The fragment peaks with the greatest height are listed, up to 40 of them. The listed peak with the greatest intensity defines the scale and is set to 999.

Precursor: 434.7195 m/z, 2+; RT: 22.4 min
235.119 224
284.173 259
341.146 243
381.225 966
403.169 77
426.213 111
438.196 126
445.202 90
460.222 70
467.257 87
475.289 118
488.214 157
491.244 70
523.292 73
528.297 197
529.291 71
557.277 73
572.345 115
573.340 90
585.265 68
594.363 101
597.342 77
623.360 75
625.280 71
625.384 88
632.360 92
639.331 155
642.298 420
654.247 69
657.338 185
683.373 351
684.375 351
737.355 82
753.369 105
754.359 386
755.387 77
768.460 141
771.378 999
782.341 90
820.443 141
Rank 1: PNEFPHK (prob. 99%)
Modified residues: none; Formula: C40H57N11O11; Monoisotopic mass: 867.4239 Da; Error: +0.6 ppm; Intensity explained: 57%; Bonds covered: 5 of 6; Protein match: Sorting nexin-27 (SNX27, Q96L92); Species: Homo sapiens; Precursor neutral mass: 867.424 Da; Termini: one end was not made by the enzyme; Order not shown by the fragments: H6-K7
Peaks accounted for: PH internal (235.119); y2 (284.173); b3 (341.146); y3 (381.225); parent-17^2+ (426.213); a4 (460.222); b4 (488.214); y4 (528.297); a5 (557.277); b5 (585.265); y5-18 (639.331); y5 (657.338); y6-18 (753.369); y6-17 (754.359); y6 (771.378)

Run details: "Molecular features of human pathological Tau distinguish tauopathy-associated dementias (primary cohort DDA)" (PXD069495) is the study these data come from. The analysed material came from Homo sapiens. The sample: material: cerebral cortex; clinical group: chronic traumatic encephalopathy; extract: sarkosyl-insoluble fraction. Digested with trypsin. Recorded on timsTOF Pro.